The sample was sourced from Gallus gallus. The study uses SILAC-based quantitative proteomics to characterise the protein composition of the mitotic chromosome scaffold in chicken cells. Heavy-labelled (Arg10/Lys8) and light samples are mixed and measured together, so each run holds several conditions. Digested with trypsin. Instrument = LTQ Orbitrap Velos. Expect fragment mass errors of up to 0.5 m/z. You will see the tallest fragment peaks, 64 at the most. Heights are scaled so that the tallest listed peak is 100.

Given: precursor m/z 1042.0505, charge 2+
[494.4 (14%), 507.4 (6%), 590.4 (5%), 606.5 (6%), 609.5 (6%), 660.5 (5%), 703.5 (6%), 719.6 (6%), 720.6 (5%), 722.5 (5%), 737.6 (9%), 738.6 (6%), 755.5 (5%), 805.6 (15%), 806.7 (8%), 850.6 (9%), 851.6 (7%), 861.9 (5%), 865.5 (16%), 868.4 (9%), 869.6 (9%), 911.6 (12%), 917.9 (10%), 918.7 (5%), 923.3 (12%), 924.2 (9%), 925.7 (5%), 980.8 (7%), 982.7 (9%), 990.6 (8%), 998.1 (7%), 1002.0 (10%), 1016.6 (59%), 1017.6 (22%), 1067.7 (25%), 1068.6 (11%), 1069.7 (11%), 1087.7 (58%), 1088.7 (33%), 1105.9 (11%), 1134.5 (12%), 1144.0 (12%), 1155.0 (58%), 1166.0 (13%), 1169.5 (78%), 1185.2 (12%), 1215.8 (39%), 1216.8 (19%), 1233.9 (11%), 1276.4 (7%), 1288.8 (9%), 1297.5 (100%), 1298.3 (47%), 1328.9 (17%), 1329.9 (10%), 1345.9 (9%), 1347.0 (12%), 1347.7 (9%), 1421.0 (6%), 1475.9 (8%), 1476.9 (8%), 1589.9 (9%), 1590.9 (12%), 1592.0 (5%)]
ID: FTLMDFLKAPNPVDFLSK, probability 99%
Mods: none | Matched intensity: 42% | Organism: Gallus gallus | Observed mass: 2082.086 Da | Order not shown by the fragments: F1-M4, P10-N11, P12-V13, F15-L16, S17-K18
Peak labels: 494.4 -> y4 | 590.4 -> b5-H2O | 609.5 -> y5 | 737.6 -> b6-H2O | 755.5 -> b6 | 805.6 -> y7 | 806.7 -> y7 isotope | 850.6 -> b7-H2O | 925.7 -> b16++ | 1016.6 -> y9 | 1017.6 -> y9 isotope | 1067.7 -> b9 | 1068.6 -> b9 isotope | 1069.7 -> y10-H2O | 1087.7 -> y10 | 1088.7 -> y10 isotope | 1215.8 -> y11 | 1216.8 -> y11 isotope | 1328.9 -> y12 | 1329.9 -> y12 isotope | 1475.9 -> y13 | 1476.9 -> y13 isotope | 1589.9 -> b14 | 1590.9 -> y14 | 1592.0 -> y14 isotope